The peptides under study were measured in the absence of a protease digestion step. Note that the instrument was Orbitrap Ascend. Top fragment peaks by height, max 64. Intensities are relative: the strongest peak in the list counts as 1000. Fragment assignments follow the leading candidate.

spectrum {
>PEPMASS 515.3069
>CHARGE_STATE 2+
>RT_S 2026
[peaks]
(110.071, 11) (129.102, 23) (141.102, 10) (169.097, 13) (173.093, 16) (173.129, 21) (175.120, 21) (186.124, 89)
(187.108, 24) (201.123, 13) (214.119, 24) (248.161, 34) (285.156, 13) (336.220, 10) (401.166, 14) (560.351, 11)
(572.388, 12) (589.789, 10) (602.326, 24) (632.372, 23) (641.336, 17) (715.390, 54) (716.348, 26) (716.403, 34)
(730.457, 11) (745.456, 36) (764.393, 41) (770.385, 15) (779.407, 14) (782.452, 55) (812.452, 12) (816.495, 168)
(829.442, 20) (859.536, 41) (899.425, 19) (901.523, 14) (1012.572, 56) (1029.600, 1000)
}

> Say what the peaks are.
precursor	1029.600
y7	816.495
a2	186.124
b7	782.452
y6	745.456
y2	248.161
b2	214.119
y5	632.372
y1-H2O	129.102
b3	285.156

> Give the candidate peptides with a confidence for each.
NVALIRDTK (confidence 0.99)